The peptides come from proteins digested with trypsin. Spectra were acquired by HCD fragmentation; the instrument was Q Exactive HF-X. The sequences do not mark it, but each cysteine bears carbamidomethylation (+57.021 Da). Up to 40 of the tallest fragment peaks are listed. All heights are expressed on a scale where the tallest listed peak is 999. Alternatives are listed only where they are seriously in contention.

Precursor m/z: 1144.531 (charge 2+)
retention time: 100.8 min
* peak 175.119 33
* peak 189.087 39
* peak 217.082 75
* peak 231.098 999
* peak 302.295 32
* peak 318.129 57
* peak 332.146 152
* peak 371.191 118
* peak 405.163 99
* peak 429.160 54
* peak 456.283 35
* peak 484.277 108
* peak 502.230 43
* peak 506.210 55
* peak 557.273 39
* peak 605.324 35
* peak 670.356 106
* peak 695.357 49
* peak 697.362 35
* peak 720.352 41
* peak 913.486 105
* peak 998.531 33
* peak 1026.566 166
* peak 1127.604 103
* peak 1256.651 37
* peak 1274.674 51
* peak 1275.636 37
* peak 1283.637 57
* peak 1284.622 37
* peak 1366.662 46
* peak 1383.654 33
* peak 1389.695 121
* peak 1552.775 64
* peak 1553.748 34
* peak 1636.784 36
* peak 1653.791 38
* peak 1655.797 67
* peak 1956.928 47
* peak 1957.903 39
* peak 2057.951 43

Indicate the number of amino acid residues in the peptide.
20 residues in total.

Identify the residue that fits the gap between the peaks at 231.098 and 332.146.
That is a gap of 101.048, so it matches threonine (T) (residue mass 101.048).

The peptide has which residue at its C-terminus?
Aspartate (D)

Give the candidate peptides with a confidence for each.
{"AALDLWKDITFDYTSTDTPD": "very high, 99%"}

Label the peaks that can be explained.
189.09  int. TS
217.08  int. TD
231.10  y2
318.13  int. TDT
332.15  y3
371.19  b4
405.16  int. TSTD
429.16  y4-H2O
456.28  a5
484.28  b5
670.36  b6
695.36  b12++
913.49  b8
1026.57  b9
1127.60  b10
1256.65  b11-H2O
1274.67  b11
1389.70  b12
1552.78  b13
1636.78  b14-NH3
1653.79  b14
1956.93  b17
2057.95  b18

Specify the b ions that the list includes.
b4, b5, b6, b8, b9, b10, b11, b12, b13, b14, b17 and b18.

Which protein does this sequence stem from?
Ribulose bisphosphate carboxylase large chain (rbcL, P24313), residues 460 to 479.

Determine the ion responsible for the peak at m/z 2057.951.
The peak at m/z 2057.951 is the ion b18, which here means the first 18 residues (AALDLWKDITFDYTSTDT), charge 1+.